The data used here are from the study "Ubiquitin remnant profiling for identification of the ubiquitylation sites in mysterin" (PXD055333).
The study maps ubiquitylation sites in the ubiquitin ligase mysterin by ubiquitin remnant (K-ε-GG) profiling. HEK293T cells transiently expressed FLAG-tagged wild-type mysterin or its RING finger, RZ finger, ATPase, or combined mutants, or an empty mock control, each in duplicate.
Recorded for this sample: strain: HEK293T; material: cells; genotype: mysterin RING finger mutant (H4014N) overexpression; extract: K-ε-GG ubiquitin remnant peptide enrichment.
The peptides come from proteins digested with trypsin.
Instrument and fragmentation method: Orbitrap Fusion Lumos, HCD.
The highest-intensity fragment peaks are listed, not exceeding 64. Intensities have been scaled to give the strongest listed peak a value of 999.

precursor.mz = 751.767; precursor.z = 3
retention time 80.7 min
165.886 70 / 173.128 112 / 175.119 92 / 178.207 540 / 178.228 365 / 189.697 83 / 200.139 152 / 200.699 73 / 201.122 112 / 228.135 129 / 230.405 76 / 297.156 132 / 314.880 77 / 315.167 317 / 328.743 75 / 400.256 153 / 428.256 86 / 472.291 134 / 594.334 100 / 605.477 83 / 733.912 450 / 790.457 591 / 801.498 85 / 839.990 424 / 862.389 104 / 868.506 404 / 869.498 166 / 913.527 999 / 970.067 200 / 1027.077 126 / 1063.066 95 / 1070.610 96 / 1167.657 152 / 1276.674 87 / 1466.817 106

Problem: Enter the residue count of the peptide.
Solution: Peptide length = 19 residues.

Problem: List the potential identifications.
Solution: LSNIFVIGK(gg)GNKPWISLPR (prob. 95%)

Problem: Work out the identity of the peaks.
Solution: y1 175.119; y4 472.291; y7 868.506; y10 1167.657; y12 1466.817; y12 2+ 733.912; y13 2+ 790.457; y14 2+ 839.990; y15 2+ 913.527; y16 2+ 970.067; y17 2+ 1027.077; y18 2+ 1070.610; b2 201.122; b3 315.167; b4 428.256; y4-NH3 2+ 228.135; b3-H2O 297.156; a2 173.128; a4 400.256

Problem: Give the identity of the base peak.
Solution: For m/z 913.527, the assignment is y15 2+: the last 15 residues (FVIGKGNKPWISLPR), charge 2+.

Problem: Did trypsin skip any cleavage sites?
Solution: No, none.

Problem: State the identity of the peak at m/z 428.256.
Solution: The peak at m/z 428.256 is b4: the first 4 residues (LSNI), charge 1+.